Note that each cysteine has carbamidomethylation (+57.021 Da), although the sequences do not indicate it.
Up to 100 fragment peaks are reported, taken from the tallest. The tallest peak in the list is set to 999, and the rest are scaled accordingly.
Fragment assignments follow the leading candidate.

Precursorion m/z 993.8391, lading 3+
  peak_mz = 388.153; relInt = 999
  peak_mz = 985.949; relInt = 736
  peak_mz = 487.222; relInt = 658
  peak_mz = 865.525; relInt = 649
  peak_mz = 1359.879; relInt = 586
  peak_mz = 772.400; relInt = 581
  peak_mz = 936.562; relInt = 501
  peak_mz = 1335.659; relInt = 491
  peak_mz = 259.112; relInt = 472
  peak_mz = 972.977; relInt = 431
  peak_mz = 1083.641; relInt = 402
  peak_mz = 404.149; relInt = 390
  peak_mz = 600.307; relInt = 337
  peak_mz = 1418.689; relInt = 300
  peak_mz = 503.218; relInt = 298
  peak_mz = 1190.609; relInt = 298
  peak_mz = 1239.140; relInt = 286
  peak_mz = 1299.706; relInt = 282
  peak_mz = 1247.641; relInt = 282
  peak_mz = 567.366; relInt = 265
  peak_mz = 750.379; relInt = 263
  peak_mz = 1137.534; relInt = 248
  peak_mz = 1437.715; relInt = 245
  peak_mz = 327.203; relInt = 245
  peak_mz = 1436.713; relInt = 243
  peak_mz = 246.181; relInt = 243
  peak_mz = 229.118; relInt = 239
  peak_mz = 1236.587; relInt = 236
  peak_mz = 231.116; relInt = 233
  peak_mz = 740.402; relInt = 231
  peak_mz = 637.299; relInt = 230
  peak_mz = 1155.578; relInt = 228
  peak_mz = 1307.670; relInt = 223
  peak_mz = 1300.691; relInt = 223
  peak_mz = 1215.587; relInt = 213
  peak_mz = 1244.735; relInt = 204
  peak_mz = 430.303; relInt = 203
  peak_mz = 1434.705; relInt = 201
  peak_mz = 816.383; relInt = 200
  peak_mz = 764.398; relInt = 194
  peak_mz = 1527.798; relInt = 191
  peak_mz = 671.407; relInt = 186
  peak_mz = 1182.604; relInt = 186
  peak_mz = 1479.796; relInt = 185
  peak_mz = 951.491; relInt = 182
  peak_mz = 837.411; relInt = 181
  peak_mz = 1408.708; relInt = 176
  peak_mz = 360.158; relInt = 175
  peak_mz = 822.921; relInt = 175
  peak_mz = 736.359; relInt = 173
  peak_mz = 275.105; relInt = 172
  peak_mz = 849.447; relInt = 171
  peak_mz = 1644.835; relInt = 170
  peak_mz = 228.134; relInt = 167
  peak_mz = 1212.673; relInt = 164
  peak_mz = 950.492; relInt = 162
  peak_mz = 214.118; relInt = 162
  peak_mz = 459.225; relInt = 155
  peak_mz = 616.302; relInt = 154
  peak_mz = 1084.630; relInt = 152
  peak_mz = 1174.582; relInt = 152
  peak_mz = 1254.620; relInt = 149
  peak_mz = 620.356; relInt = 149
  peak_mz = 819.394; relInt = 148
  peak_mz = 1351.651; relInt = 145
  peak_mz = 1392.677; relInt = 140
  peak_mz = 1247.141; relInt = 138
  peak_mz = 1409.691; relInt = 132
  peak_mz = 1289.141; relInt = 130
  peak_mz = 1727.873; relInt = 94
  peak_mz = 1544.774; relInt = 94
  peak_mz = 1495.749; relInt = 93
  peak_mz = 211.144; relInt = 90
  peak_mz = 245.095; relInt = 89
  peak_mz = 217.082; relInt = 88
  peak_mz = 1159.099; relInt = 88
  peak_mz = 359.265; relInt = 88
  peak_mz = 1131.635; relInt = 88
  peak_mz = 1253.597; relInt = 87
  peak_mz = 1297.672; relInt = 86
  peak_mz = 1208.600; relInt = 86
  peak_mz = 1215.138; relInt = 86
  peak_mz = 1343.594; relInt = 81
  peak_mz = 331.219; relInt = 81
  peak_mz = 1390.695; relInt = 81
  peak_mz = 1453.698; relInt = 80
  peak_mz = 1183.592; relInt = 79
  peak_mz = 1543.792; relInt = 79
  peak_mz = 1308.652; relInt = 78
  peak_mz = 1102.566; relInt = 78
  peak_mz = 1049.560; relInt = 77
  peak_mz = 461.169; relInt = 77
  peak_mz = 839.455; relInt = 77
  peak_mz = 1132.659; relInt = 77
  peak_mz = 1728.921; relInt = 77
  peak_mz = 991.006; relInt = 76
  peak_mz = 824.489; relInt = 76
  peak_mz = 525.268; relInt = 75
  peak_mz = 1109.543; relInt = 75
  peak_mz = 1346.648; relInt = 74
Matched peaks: 246.18 y2 +VK | 359.27 y3 +I | 430.30 y4 +A | 567.37 y5 +H | 865.53 y8 +GQI | 936.56 y9 +A | 1083.64 y10 +F | 1212.67 y11 +E | 1299.71 y12 +S | 1543.79 y14 +PM[Oxidation] | 772.40 y14(2+) | 1644.84 y15 +T | 822.92 y15(2+) | 1190.61 y22(2+) | 1247.14 y23(2+) +L | 259.11 b2 +[Formyl]-MV | 388.15 b3 +E | 487.22 b4 +V | 600.31 b5 +L | 1137.53 b10 | 1236.59 b11 +V | 1335.66 b12 +V | 1436.71 b13 +T | 1479.80 y14-CH4SO | 740.40 y14-CH4SO(2+) | 1215.14 y23-CH4SO(2+) | 1418.69 b13-H2O | 231.12 a2 | 360.16 a3 | 459.23 a4 | 1208.60 a11 | 1307.67 a12 | 1408.71 a13 | 217.08 int(SE) | 229.12 int(VE) | 245.10 int(PM[Oxidation]) | 461.17 int(PM[Oxidation]SE) | 1247.64 y23(2+) iso1 | 1437.72 b13 iso1
First choice: [Formyl]-MVEVLAEEAHVVTPM[Oxidation]SEFAGQIHAIVK (confidence 0.80); or anything else (confidence 0.20)

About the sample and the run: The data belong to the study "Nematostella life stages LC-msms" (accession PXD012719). The origin of the sample is Nematostella vectensis. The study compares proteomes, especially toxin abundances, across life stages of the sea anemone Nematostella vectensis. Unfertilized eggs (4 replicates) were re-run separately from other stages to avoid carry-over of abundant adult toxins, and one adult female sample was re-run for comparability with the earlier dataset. The proteins had been digested by trypsin. Instrument: Q Exactive (fragmentation by HCD).